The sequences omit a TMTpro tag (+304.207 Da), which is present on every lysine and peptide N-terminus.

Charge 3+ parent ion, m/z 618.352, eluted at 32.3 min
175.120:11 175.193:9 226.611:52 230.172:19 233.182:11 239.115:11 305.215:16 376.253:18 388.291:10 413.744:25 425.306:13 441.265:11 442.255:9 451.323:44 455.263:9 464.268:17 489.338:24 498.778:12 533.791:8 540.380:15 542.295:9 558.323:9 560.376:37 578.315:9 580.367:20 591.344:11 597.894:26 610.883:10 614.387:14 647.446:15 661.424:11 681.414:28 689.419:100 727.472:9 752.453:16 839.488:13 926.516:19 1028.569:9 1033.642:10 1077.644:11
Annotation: y1 at 451.323 | y2 at 580.367 | y3 at 681.414 | y4 at 752.453 | y5 at 839.488 | y6 at 926.516 | b1 at 376.253 | b2 at 489.338 | b3 at 560.376 | b4 at 689.419 | b5²⁺ at 413.744 | b6²⁺ at 464.268 | b6-H2O²⁺ at 455.263 | b7-H2O²⁺ at 498.778 | b8-H2O²⁺ at 542.295 | a4 at 661.424 | int HT at 239.115 | cleaved tag at 305.215
Putative peptide: ALAEHTSSATEK (confident)
Chemical formula: C67[13C]14H135N17[15N]4O27
Monoisotopic mass: 1852.0187 Da
Intensity explained: 59%
Bond coverage: 11 of 11
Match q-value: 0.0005
Protein match: Methionine synthase reductase (Mtrr, Q8C1A3)
Taxon: Mus musculus
Precursor neutral mass: 1852.034 Da

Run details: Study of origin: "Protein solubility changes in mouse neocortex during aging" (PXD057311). Source organism: Mus musculus. The sample: run type: fraction series; material: neocortex; fraction: basic pH fraction 64. Proteolytic enzyme: trypsin. MS instrument: Orbitrap Exploris 480 | fragmentation: HCD.